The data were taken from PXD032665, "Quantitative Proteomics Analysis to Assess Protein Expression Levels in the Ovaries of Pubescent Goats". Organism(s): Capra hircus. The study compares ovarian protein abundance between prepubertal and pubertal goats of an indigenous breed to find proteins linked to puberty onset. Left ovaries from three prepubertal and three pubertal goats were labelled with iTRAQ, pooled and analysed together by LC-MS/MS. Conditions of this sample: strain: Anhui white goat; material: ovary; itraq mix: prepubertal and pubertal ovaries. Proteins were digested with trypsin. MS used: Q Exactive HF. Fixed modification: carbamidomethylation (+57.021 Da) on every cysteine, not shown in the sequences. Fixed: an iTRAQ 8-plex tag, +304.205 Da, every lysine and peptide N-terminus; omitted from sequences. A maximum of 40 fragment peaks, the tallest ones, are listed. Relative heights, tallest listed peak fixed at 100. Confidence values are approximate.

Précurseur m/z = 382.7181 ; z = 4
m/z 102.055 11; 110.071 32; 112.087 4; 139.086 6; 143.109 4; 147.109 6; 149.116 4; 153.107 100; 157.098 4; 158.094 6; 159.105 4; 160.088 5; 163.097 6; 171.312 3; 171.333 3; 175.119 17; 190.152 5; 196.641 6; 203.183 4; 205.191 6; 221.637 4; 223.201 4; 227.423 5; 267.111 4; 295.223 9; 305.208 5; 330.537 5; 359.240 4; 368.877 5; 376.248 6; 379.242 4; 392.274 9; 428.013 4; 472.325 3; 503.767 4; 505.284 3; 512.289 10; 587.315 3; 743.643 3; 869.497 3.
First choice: AEHERELALR
Probability: 99%
Precursor mass error: -2.5 ppm | Explained intensity: 30% | Precursor neutral mass: 1526.843 Da | Order not shown by the fragments: H3-E4, R5-E6, A8-L9
Peak identities: 102.06: imm E, 110.07: imm H, 112.09: imm R-NH3, 158.09: y1-NH3, 175.12: y1, 359.24: y3, 376.25: b1, 379.24: y6++, 472.33: y4, 512.29: y8++